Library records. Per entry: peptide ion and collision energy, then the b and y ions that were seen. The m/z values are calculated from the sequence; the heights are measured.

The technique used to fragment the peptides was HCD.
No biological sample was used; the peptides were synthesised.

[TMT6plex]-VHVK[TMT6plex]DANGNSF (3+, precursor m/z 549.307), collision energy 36
519.329  100.0 "b5++"
697.401  86.0 "b9++"
640.380  63.0 "b8++"
466.298  57.0 "b2"
611.869  55.0 "b7++"
166.086  46.0 "y1"
461.816  35.0 "b4++"
554.848  35.0 "b6++"
329.239  26.0 "b1"
253.118  23.0 "y2"
233.652  12.0 "b2++"
565.366  11.0 "b3"
740.917  7.0 "b10++"
283.187  3.0 "b3++"

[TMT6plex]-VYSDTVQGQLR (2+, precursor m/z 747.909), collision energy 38
329.239  100.0 "b1"
801.458  87.0 "y7"
175.119  74.0 "y1"
694.361  70.0 "b4"
795.409  58.0 "b5"
1166.580  46.0 "y10"
894.477  29.0 "b6"
492.302  27.0 "b2"
1003.517  20.0 "y9"
473.283  19.0 "y4"
579.334  14.0 "b3"
601.342  12.0 "y5"
700.410  12.0 "y6"
916.485  12.0 "y8"
288.203  11.0 "y2"
1022.536  11.0 "b7"
1079.557  8.0 "b8"
1207.616  8.0 "b9"
416.262  4.0 "y3"

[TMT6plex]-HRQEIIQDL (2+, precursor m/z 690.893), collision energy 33
625.346  100.0 "b8++"
567.833  41.7 "b7++"
503.803  22.2 "b6++"
447.261  16.7 "b5++"
390.719  13.9 "b4++"
1006.600  8.3 "b6"
375.187  5.6 "y3"
780.431  5.6 "b4"
893.515  5.6 "b5"
132.102  2.8 "y1"
247.129  2.8 "y2"
367.229  2.8 "b1"

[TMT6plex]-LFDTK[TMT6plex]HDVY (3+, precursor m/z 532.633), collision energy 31
532.331  100.0 "b5++"
605.350  26.9 "b3"
658.374  25.0 "b7++"
600.861  15.4 "b6++"
182.081  3.8 "y1"
496.274  3.8 "y6++"
343.254  1.9 "b1"
490.323  1.9 "b2"
706.397  1.9 "b4"
707.908  1.9 "b8++"